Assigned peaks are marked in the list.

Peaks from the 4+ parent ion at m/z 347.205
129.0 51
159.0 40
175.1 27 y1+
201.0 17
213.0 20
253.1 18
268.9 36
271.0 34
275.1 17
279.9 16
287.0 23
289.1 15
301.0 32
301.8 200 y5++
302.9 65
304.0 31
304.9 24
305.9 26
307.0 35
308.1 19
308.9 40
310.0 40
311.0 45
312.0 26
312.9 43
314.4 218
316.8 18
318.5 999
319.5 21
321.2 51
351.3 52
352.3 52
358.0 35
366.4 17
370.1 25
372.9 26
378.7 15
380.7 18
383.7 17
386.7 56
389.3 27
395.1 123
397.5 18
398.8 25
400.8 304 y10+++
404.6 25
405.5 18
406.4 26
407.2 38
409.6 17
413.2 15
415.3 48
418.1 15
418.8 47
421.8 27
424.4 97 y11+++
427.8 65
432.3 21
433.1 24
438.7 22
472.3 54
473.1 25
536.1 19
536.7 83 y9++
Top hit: DAKKNQVTAVRR, probability 99%
Mods: none | Formula: C57H104N22O18 | Calculated monoisotopic mass: 1384.7899 Da | Intensity explained: 19% | Bonds covered: 5 of 11 | Source protein: Putative proline--tRNA ligase C19C7.06 (prs1, O60155) | Position in protein: 569-580 | Organism: Schizosaccharomyces pombe | Order taken from the database: K4-V7, T8-R11

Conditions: Material from Schizosaccharomyces pombe OY26 was analysed. The sample: strain: oy26; material: whole cell lysate; extract: in-gel digest with AspN. Protein cleavage by Asp-N. MS instrument: LTQ Orbitrap Elite | fragmentation: CID. MS2 resolution: low (0.5 m/z tolerance).